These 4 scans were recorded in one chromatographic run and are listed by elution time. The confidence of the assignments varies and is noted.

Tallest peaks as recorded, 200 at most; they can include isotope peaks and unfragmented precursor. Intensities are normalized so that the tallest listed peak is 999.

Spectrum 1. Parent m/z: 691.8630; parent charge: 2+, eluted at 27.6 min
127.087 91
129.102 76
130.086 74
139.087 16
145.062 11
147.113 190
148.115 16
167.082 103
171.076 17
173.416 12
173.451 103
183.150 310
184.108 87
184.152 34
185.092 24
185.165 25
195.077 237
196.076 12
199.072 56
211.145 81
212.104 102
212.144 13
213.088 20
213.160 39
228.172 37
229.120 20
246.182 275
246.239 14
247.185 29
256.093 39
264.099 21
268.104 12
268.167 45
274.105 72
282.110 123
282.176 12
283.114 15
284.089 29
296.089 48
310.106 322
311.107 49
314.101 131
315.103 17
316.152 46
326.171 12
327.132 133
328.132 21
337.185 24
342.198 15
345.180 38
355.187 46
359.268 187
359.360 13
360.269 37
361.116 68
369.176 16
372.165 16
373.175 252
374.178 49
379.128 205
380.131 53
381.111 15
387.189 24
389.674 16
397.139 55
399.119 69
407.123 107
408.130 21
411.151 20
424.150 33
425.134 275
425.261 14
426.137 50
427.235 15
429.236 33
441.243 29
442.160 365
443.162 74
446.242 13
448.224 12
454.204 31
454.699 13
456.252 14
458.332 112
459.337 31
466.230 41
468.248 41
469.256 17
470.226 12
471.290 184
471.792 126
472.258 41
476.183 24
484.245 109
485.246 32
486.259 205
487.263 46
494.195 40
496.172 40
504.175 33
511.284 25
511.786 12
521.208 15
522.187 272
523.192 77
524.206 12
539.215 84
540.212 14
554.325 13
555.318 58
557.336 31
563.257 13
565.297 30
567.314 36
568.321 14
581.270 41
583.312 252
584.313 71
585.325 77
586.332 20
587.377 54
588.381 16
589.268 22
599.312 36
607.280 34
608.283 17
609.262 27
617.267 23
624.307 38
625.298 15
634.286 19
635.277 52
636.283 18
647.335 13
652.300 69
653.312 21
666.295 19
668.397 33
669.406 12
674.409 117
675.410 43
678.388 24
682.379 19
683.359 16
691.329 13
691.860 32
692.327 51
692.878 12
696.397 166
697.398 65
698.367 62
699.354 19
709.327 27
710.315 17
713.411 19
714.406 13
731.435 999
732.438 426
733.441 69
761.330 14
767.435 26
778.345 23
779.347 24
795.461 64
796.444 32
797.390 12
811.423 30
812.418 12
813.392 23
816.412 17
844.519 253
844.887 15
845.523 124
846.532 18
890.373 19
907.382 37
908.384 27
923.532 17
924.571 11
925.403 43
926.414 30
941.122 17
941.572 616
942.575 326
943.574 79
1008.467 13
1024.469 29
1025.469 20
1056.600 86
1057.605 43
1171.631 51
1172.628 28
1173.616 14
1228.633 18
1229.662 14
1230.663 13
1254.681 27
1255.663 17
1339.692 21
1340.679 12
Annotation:
* 127.087 = a1
* 129.102 = y1-H2O
* 130.086 = y1-NH3
* 145.062 = internal GS
* 147.113 = y1
* 148.115 = y1 M+1
* 183.150 = internal PI-CO
* 184.108 = a2
* 184.152 = internal PI-CO M+1
* 185.092 = internal DP-CO
* 185.165 = internal VI-CO
* 195.077 = b2-NH3
* 211.145 = internal PI
* 212.104 = b2
* 213.088 = internal DP
* 213.160 = internal VI
* 228.172 = y2-H2O
* 229.120 = internal EV
* 246.182 = y2
* 247.185 = y2 M+1
* 256.093 = internal GSE-H2O
* 268.167 = internal PIG
* 274.105 = internal GSE
* 310.106 = b3-NH3
* 311.107 = b3-NH3 M+1
* 316.152 = internal SEV
* 326.171 = internal DPI
* 327.132 = b3
* 359.268 = y3
* 360.269 = y3 M+1
* 373.175 = internal GSEV
* 374.178 = internal GSEV M+1
* 387.189 = internal IGSE
* 424.150 = b4-H2O
* 425.134 = b4-NH3
* 426.137 = b4-NH3 M+1
* 429.236 = internal SEVI
* 442.160 = b4
* 443.162 = b4 M+1
* 458.332 = y4
* 459.337 = y4 M+1
* 471.290 = y9++
* 471.792 = y9++ M+1
* 484.245 = internal PIGSE
* 485.246 = internal PIGSE M+1
* 521.208 = b5-H2O
* 522.187 = b5-NH3
* 523.192 = b5-NH3 M+1
* 539.215 = b5
* 583.312 = internal PIGSEV
* 584.313 = internal PIGSEV M+1
* 587.377 = y5
* 588.381 = y5 M+1
* 624.307 = a6
* 634.286 = b6-H2O
* 635.277 = b6-NH3
* 636.283 = b6-NH3 M+1
* 652.300 = b6
* 674.409 = y6
* 675.410 = y6 M+1
* 683.359 = precursor-NH3++
* 709.327 = b7
* 713.411 = y7-H2O
* 731.435 = y7
* 732.438 = y7 M+1
* 733.441 = y7 M+2
* 778.345 = b8-H2O
* 844.519 = y8
* 845.523 = y8 M+1
* 846.532 = y8 M+2
* 907.382 = b9-H2O
* 908.384 = b9-H2O M+1
* 925.403 = b9
* 926.414 = b9 M+1
* 941.572 = y9
* 942.575 = y9 M+1
* 943.574 = y9 M+2
* 1024.469 = b10
* 1025.469 = b10 M+1
* 1056.600 = y10
* 1057.605 = y10 M+1
* 1171.631 = y11
* 1172.628 = y11 M+1
* 1228.633 = y12
Sequence: (+26)-QGDDPIGSEVIVK (65%) / none of these (35%)

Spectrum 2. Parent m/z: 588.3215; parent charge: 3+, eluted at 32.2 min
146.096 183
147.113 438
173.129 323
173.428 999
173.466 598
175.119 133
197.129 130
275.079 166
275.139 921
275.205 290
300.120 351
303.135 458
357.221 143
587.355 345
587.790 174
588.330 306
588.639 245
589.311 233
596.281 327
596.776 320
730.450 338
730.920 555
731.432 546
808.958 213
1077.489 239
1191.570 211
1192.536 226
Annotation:
* 146.096 = a1
* 147.113 = y1
* 275.139 = a2
* 275.205 = y2
* 303.135 = b2
* 596.281 = b9++
* 730.920 = y12++
* 1077.489 = b8
Sequence: (+26)-FEFNRDELNLALKK (35%) / none of these (65%)

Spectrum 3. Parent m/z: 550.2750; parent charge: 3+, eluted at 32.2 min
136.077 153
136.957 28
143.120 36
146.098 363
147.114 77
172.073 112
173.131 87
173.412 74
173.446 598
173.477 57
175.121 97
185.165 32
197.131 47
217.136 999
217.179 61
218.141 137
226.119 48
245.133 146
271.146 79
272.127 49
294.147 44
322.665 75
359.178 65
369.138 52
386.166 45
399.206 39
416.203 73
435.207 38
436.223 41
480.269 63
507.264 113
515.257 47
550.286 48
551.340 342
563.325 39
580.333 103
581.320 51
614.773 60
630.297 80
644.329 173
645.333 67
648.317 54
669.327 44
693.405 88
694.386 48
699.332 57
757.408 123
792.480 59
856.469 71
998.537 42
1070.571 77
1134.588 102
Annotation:
* 136.077 = Imm-Y
* 147.114 = y1
* 172.073 = internal NG
* 217.136 = a2
* 218.141 = a2 M+1
* 245.133 = b2
* 272.127 = internal GVD
* 294.147 = y2
* 322.665 = y6++
* 359.178 = b3
* 416.203 = b4
* 436.223 = y4
* 507.264 = y5
* 515.257 = b5
* 630.297 = b6
* 644.329 = y6
* 645.333 = y6 M+1
* 669.327 = b13-H2O++
* 693.405 = y7-CH4SO
* 757.408 = y7
* 792.480 = y8-CH4SO
* 856.469 = y8
* 1070.571 = y10-CH4SO
* 1134.588 = y10
Sequence: (+26)-AFNGVDYVIHAAAM(ox)K (90%)
Calculated mass: 1647.8079 Da; Organism: Fusobacterium nucleatum; Residues the ladder does not order: A1-F2

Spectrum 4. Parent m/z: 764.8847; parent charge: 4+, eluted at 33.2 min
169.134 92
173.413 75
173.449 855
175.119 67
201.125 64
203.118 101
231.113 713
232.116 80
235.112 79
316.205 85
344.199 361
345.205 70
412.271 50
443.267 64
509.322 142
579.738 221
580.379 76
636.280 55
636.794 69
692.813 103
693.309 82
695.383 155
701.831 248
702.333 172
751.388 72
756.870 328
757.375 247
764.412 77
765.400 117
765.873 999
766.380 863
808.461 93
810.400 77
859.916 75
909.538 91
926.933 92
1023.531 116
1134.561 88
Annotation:
* 203.118 = a2
* 231.113 = b2
* 232.116 = b2 M+1
* 316.205 = a3
* 344.199 = b3
* 345.205 = b3 M+1
* 412.271 = y3
* 443.267 = b4
* 509.322 = y4
* 695.383 = y6
* 808.461 = y7
Sequence: (+26)-FGIVEGLM(ox)TTIHAYTNDQNTLDAPHKK (40%) / none of these (60%)

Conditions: The biological material was derived from Fusobacterium nucleatum subsp. nucleatum ATCC 23726. Sample details: strain: ATCC 23726. Proteolytic enzyme: trypsin. Acquired on Orbitrap Fusion with HCD.